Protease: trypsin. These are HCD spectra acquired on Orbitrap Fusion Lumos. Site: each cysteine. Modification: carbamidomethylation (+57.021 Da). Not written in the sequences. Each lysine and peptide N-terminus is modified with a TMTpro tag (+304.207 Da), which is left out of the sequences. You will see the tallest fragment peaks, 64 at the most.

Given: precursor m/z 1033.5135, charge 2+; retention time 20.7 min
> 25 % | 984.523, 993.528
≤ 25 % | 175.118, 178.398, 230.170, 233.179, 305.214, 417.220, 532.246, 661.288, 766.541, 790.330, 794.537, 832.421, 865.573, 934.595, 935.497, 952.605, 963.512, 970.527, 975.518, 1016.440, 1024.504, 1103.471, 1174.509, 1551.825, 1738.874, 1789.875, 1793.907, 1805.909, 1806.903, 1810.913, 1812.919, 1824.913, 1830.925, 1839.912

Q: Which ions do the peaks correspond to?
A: 175.12: y1+; 305.21: whole tag; 417.22: y3+; 532.25: y4+; 661.29: y5+; 766.54: a2+; 790.33: y6+; 794.54: b2+; 865.57: b3+; 934.60: b4-H3PO4+; 984.52: prec-H3PO4++; 1016.44: y8-H2O+; 1024.50: prec-H2O++; 1103.47: y9-H3PO4+; 1174.51: y10-H3PO4+; 1551.83: b9-H3PO4+

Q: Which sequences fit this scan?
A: GKAS(+79.97)PFEEDQNR
Assignment confidence: 0.99
Not ruled out: none in contention

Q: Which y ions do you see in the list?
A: y1, y3, y4, y5 and y6.

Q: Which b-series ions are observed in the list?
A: b2 and b3.

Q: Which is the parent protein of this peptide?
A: Pumilio homolog 2 (PUM2, Q8TB72), residues 133 to 144.